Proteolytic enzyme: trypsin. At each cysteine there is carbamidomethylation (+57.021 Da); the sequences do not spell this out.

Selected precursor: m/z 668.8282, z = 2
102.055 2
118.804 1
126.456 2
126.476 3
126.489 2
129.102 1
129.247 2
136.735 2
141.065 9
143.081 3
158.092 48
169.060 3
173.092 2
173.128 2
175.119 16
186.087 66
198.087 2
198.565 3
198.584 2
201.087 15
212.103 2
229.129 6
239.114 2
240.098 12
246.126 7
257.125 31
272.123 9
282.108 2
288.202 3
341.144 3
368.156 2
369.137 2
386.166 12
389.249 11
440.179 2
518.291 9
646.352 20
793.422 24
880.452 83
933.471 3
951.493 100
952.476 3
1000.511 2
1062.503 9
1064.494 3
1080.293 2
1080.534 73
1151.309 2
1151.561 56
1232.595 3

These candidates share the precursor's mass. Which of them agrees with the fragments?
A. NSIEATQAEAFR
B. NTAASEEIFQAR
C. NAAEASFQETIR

The answer is C.

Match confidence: 0.99
Identified fragments:
102.055 immonium E
143.081 internal AA
158.092 a2
169.060 b2-NH3
173.092 internal AE-CO
175.119 y1
186.087 b2
201.087 internal AE
229.129 a3
239.114 b3-H2O
240.098 b3-NH3
257.125 b3
272.123 internal AAE
288.202 y2
368.156 b4-H2O
369.137 b4-NH3
386.166 b4
389.249 y3
440.179 b5-NH3
518.291 y4
646.352 y5
793.422 y6
880.452 y7
933.471 y8-H2O
951.493 y8
1080.534 y9
1151.561 y10